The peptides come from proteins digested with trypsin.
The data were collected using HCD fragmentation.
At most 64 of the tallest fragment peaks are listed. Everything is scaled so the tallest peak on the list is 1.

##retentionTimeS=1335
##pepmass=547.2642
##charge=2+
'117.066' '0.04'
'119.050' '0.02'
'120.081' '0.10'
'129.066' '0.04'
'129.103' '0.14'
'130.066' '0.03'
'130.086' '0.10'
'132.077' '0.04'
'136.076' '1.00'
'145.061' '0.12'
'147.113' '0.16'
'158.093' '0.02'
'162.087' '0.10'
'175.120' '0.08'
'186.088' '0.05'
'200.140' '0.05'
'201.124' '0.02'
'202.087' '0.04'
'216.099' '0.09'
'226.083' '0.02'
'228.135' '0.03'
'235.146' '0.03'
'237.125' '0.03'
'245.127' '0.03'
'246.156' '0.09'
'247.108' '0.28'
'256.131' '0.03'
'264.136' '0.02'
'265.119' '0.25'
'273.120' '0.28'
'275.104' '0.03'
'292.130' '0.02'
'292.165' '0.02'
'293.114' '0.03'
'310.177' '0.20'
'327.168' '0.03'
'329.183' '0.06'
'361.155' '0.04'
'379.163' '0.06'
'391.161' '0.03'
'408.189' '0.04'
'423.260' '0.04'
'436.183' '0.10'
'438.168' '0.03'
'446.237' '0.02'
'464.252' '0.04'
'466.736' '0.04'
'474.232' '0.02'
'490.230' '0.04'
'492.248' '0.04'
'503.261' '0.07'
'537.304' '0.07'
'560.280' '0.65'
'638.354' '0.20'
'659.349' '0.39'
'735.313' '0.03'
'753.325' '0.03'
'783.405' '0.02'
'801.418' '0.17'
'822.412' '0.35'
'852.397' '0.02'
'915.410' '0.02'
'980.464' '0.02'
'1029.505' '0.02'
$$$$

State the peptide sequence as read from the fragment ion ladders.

Neutral mass 1092.514 Da (precursor m/z 547.2642, 2+).

y series | from C-terminus | start H2O + H+ (19.018):
y1 147.113: +128.095 = K
y2 310.177: +163.064 = Y
y3 423.260: +113.083 = L/I
y4 537.304: +114.044 = N
y5 638.354: +101.050 = T
y6 801.418: +163.064 = Y
From the final y ion to the full peptide (MH+): 292.10 = perhaps E + Y (order unknown)

Putting the steps together: [292.10 Da]YTNLYK. This is not a full sequence. Read L as L or I.

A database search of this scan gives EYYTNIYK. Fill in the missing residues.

EY weighs 292.106, for the gap of 292.10.
Calculated mass 1092.513 Da; observed 1092.514 Da.

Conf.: 0.99
Peak assignments: {"136.076": "Imm-Y", "265.119": "a(2)+", "310.177": "y(2)+", "638.354": "y(5)+", "801.418": "y(6)+", "147.113": "y(1)+", "129.103": "y(1)-H2O+", "130.086": "y(1)-NH3+", "537.304": "y(4)+", "329.183": "internal-TNI", "379.163": "internal-YTN", "423.260": "y(3)+", "492.248": "internal-YTNI", "275.104": "b(2)-H2O+", "293.114": "b(2)+", "438.168": "b(3)-H2O+", "474.232": "y(7)-NH3++", "292.165": "y(2)-H2O+", "783.405": "y(6)-H2O+"}